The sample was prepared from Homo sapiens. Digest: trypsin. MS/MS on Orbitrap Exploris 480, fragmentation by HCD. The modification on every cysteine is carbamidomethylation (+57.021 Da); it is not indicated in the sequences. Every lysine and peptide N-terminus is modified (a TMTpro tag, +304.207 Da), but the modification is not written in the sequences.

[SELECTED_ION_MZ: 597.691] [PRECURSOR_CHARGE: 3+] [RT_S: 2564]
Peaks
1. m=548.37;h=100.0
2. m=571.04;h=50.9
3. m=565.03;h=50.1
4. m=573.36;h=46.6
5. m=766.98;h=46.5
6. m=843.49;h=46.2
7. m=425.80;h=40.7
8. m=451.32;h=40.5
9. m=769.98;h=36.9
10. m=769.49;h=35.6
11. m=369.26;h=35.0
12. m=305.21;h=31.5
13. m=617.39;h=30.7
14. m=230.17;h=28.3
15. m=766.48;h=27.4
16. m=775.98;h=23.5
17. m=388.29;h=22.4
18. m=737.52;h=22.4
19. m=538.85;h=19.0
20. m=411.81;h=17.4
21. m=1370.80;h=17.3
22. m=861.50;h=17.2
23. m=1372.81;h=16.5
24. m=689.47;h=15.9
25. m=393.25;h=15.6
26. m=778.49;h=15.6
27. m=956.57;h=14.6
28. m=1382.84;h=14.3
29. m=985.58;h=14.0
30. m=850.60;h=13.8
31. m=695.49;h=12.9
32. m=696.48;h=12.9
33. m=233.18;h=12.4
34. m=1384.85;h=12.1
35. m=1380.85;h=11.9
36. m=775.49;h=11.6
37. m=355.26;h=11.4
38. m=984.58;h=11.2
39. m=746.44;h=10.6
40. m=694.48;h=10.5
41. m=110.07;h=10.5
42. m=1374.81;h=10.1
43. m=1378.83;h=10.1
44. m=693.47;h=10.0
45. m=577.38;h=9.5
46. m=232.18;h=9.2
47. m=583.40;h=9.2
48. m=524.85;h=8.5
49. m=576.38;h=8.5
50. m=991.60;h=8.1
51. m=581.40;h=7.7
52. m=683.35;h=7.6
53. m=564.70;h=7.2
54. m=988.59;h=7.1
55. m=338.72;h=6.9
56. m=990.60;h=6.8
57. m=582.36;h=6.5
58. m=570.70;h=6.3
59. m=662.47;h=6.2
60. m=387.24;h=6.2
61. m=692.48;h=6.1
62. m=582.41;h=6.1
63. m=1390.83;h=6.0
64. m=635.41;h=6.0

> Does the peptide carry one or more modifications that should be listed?
Yes. Reportable: phosphorylation on S5.

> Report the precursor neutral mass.
Computed: 1790.051 Da. Method: (m/z − 1.00728) × 3.

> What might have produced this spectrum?
KLPES(+79.97)PK
Confidence: very strong, 99%
Runners-up: -

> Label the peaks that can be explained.
whole tag 305.21
b1++ 369.26
b2++ 425.80
y1 451.32
b4++ 538.85
y2 548.37
parent-H3PO4+++ 565.03
b5-H3PO4++ 573.36
y3-H3PO4 617.39
b1 737.52
y4-H3PO4 746.44
y5-H3PO4 843.49
b2 850.60
y6-H3PO4 956.57

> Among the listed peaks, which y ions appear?
y1 and y2.

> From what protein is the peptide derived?
Nucleolar transcription factor 1 (UBTF, P17480), residues 480 to 486.

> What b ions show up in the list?
b1, b2 and b4.